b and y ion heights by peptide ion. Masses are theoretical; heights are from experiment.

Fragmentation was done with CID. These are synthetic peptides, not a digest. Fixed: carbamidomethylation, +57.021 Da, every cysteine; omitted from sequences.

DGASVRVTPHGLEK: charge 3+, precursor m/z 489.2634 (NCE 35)
147.1128 (5)(y1) 173.0557 (17)(b2) 195.1234 (1)(y3 2+) 244.0928 (13)(b3) 276.1554 (6)(y2)
292.1635 (4)(y5 2+) 293.6508 (3)(b6 2+) 331.1248 (7)(b4) 340.6899 (35)(y6 2+) 343.1850 (7)(b7 2+)
389.2395 (5)(y3) 391.2138 (8)(y7 2+) 393.7089 (20)(b8 2+) 430.1932 (3)(b5) 440.7480 (24)(y8 2+)
442.2352 (6)(b9 2+) 446.2609 (25)(y4) 510.7647 (10)(b10 2+) 518.7985 (10)(y9 2+) 539.2755 (15)(b11 2+)
568.3328 (36)(y10 2+) 583.3198 (10)(y5) 586.2944 (5)(b6) 595.8174 (25)(b12 2+) 611.8488 (100)(y11 2+)
647.3673 (59)(y12 2+) 660.3387 (67)(b13 2+) 675.8781 (19)(y13 2+) 680.3726 (65)(y6) 685.3628 (9)(b7)
781.4203 (6)(y7) 786.4105 (16)(b8) 880.4887 (3)(y8) 883.4632 (1)(b9) 1020.5221 (1)(b10)
1190.6277 (1)(b12)

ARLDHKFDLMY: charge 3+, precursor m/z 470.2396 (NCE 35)
171.1184 (1)(b3 2+) 182.0812 (11)(y1) 228.1455 (1)(b2) 297.1613 (1)(b5 2+) 313.1216 (1)(y2)
341.2296 (1)(b3) 361.2088 (1)(b6 2+) 426.2057 (1)(y3) 434.7430 (1)(b7 2+) 456.2565 (1)(b4)
477.2311 (1)(y7 2+) 492.2565 (1)(b8 2+) 534.7446 (1)(y8 2+) 541.2327 (1)(y4) 548.7985 (5)(b9 2+)
591.2866 (1)(y9 2+) 593.3154 (1)(b5) 614.3188 (100)(b10 2+) 669.3372 (1)(y10 2+) 688.3011 (1)(y5)
721.4104 (1)(b6) 816.3961 (1)(y6) 868.4788 (1)(b7) 983.5057 (1)(b8) 1068.4819 (1)(y8)
1096.5898 (1)(b9)

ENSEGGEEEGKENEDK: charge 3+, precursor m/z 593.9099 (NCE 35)
196.0948 (1)(y3 2+) 244.0928 (1)(b2) 253.1163 (1)(y4 2+) 262.1397 (1)(y2) 331.1248 (1)(b3)
381.6851 (1)(y6 2+) 391.1823 (1)(y3) 410.1958 (3)(y7 2+) 460.1674 (1)(b4) 474.7171 (2)(y8 2+)
505.2253 (1)(y4) 517.1889 (1)(b5) 539.2384 (8)(y9 2+) 573.7309 (3)(b11 2+) 603.7596 (3)(y10 2+)
632.2704 (19)(y11 2+) 634.2679 (2)(y5) 638.2522 (1)(b12 2+) 660.7811 (100)(y12 2+) 695.2737 (1)(b13 2+)
703.2529 (1)(b7) 725.3024 (17)(y13 2+) 759.7950 (2)(b14 2+) 762.3629 (1)(y6) 768.8184 (22)(y14 2+)
817.3085 (2)(b15 2+) 819.3843 (1)(y7) 825.8399 (1)(y15 2+) 948.4269 (1)(y8) 961.3381 (1)(b9)
1077.4695 (1)(y9) 1275.4972 (1)(b12) 1449.5975 (1)(y13)

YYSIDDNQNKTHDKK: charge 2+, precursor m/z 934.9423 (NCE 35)
275.2078 (8)(y2) 327.1339 (8)(b2) 390.2347 (5)(y3) 414.1660 (8)(b3) 527.2500 (11)(b4)
527.2936 (11)(y4) 556.7940 (3)(y9 2+) 614.3074 (7)(y10 2+) 621.2753 (1)(b10 2+) 628.3413 (21)(y5)
642.2770 (9)(b5) 671.7991 (5)(b11 2+) 671.8209 (5)(y11 2+) 740.3286 (6)(b12 2+) 756.4363 (5)(y6)
757.3039 (15)(b6) 771.8790 (36)(y13 2+) 797.8420 (24)(b13 2+) 853.4106 (33)(y14 2+) 861.8895 (100)(b14 2+)
871.3469 (57)(b7) 998.5378 (4)(y8) 999.4054 (4)(b8) 1112.5807 (45)(y9) 1113.4484 (30)(b9)
1227.6077 (36)(y10) 1241.5433 (10)(b10) 1342.5909 (21)(b11) 1342.6345 (21)(y11) 1455.7186 (2)(y12)
1479.6499 (8)(b12) 1542.7507 (4)(y13) 1594.6769 (60)(b13) 1705.8140 (1)(y14) 1722.7719 (1)(b14)